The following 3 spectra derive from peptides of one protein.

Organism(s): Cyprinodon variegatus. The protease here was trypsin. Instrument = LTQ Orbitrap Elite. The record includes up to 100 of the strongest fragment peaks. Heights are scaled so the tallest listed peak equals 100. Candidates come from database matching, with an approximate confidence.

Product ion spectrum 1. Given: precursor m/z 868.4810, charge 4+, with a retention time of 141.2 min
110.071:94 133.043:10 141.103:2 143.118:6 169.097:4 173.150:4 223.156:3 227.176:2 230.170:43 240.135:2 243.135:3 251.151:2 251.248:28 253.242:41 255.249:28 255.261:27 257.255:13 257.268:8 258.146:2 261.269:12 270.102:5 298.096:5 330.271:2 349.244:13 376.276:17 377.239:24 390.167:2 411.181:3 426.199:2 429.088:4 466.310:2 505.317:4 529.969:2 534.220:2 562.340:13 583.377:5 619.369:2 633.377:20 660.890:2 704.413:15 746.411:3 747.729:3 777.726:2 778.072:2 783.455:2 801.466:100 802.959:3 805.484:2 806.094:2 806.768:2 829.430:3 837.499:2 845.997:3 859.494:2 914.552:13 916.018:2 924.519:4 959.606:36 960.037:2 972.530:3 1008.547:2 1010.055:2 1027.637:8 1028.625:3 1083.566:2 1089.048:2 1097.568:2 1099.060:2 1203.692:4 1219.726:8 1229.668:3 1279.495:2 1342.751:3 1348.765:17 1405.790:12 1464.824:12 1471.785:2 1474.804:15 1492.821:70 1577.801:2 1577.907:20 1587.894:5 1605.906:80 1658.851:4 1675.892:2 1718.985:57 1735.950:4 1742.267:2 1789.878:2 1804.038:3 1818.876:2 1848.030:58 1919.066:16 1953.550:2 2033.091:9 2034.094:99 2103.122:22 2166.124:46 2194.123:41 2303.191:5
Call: [TMT6plex]-FPGAK[TMT6plex]PYEGSILEADC[Carbamidomethyl]HILIPAAGEK[TMT6plex] 0.99
Ions assigned: H immonium (110.071) | C(cam) immonium (133.043) | int. PA-CO (141.103) | int. PA (169.097) | int. HI-CO (223.156) | int. IL (227.176) | tag ion (230.170) | int. PAA (240.135) | int. LE (243.135) | int. HI (251.151) | int. GSI (258.146) | int. C[Carbamidomethyl]H-CO (270.102) | int. C[Carbamidomethyl]H (298.096) | a1 (349.244) | y1 (376.276) | b1 (377.239) | int. PYE (390.167) | int. C[Carbamidomethyl]HI (411.181) | int. PAAGE (426.199) | y2 (505.317) | int. PYEGS (534.220) | y3 (562.340) | int. PGAK[TMT6plex] (583.377) | y4 (633.377) | y5 (704.413) | b17+++ (777.726) | y6-H2O (783.455) | y6 (801.466) | y7 (914.552) | b13++ (924.519) | b5 (959.606) | b14++ (960.037) | b15-H2O++ (1008.547) | y8 (1027.637) | b16-NH3++ (1089.048) | b16++ (1097.568) | b7 (1219.726) | b8 (1348.765) | b9 (1405.790) | a10 (1464.824) | b10-H2O (1474.804) | b10 (1492.821) | a11 (1577.907) | b11-H2O (1587.894) | b11 (1605.906) | b12 (1718.985) | precursor++ (1735.950) | b13 (1848.030) | b14 (1919.066) | b15 (2034.094) | a16 (2166.124) | b16 (2194.123)

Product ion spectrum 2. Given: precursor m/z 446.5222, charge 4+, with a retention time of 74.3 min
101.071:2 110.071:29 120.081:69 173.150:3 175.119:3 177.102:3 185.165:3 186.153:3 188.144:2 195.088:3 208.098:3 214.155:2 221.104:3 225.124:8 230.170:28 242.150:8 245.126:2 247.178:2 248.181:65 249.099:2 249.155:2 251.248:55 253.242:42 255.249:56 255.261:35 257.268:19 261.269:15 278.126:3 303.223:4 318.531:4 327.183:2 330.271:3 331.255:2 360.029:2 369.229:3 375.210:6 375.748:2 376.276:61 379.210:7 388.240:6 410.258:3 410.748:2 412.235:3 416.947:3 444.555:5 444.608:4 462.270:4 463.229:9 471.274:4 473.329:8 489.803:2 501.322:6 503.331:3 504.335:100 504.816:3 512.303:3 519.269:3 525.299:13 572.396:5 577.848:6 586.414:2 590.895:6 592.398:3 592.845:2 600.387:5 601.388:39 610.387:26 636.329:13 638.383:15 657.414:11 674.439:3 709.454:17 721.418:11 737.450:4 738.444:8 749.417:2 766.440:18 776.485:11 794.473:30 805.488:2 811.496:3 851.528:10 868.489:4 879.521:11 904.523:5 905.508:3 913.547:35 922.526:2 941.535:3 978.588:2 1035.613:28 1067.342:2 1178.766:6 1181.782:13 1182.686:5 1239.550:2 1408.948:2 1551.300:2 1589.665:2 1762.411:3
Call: [TMT6plex]-LQHGTIVGFPGAK[TMT6plex] 0.99
Ions assigned: Q immonium (101.071) | H immonium (110.071) | F immonium (120.081) | tag ion (230.170) | b5-NH3++ (375.210) | y1 (376.276) | b7++ (489.803) | y3 (504.335) | y4 (601.388) | a5 (738.444) | b5-NH3 (749.417) | b5 (766.440) | y6 (805.488) | a6 (851.528) | b6 (879.521) | b7 (978.588) | b8 (1035.613) | b9 (1182.686)

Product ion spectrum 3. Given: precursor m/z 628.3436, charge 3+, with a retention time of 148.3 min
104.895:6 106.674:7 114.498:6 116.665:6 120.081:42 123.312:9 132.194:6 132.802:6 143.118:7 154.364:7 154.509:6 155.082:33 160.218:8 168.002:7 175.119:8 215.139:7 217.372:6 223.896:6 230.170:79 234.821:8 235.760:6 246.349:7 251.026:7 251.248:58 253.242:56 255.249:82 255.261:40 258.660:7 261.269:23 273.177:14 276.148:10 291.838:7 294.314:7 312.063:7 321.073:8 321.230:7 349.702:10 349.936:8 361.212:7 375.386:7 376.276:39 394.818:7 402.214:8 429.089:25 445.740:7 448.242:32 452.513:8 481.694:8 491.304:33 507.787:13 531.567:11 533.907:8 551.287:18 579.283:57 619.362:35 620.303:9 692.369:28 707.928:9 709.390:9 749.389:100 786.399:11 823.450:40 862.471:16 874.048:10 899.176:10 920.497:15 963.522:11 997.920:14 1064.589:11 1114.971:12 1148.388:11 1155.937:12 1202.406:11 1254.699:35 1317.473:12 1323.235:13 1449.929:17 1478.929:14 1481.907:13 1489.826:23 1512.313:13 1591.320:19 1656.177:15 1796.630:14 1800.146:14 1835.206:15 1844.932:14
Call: [TMT6plex]-MSMLGLTPGFQDK[TMT6plex] 0.99
Ions assigned: F immonium (120.081) | tag ion (230.170) | b1 (361.212) | y1 (376.276) | b2 (448.242) | y2 (491.304) | a3 (551.287) | b3 (579.283) | y3 (619.362) | b4 (692.369) | y11-H2O++ (709.390) | b5 (749.389) | y5 (823.450) | b6 (862.471) | y6 (920.497) | b7 (963.522)

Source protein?
Glutamate dehydrogenase (A0A3Q2DEG7).

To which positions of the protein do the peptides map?
MSMLGLTPGFQDK (243-255), LQHGTIVGFPGAK (306-318), FPGAKPYEGSILEADCHILIPAAGEK (314-339).

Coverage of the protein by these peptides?
The covered part amounts to 47 of 511 residues (9%).